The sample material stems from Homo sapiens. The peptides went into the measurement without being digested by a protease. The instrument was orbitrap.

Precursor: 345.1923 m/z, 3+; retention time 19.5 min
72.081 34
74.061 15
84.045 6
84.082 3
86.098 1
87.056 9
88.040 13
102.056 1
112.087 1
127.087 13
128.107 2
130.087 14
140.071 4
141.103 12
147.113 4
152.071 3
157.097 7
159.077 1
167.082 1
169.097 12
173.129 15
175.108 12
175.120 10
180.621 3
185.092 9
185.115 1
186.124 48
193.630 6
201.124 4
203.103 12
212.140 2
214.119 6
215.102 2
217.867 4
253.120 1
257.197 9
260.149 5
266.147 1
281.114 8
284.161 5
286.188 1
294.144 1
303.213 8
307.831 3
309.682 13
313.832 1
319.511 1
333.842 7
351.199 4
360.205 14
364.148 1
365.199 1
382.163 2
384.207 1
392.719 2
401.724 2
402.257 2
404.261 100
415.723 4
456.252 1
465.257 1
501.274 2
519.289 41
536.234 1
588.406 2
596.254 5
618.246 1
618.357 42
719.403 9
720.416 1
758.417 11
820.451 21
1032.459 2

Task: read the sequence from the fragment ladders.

Given a precursor m/z of 345.1923 and a charge of 3+, the neutral mass equals 1032.555 Da.

Starting from water plus a proton (19.018), the y series reads from the C-terminus:
y1 175.120: +156.102 = R
y2 303.213: +128.093 = K
y3 404.261: +101.048 = T
y4 519.289: +115.028 = D
y5 618.357: +99.068 = V
y6 719.403: +101.046 = T
y7 820.451: +101.048 = T
Last y ion to whole peptide (MH+): 213.11 = maybe G + R, or N + V; order not shown

Putting the steps together: <gap 213.11>TTVDTKR. This is not a full sequence.

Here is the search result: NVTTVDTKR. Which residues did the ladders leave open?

213.11 Da is NV, whose residues add up to 213.111.
Peptide mass: 1032.556 Da (calculated).

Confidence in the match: 0.99
Identified fragments:
- imm(V), 72.081
- imm(T), 74.061
- imm(K-NH3), 84.082
- a1, 87.056
- imm(D), 88.040
- imm(R-NH3), 112.087
- int. VT-CO, 173.129
- int. TT-CO, 175.108
- y1, 175.120
- int. TT-H2O, 185.092
- a2, 186.124
- y3-H2O 2+, 193.630
- int. VT, 201.124
- int. TT, 203.103
- b2, 214.119
- int. VD, 215.102
- y4 2+, 260.149
- y2-NH3, 286.188
- y2, 303.213
- y5 2+, 309.682
- y6-H2O 2+, 351.199
- y6 2+, 360.205
- y7-H2O 2+, 401.724
- y3, 404.261
- y4-H2O, 501.274
- y4, 519.289
- y5, 618.357
- y6, 719.403
- y7, 820.451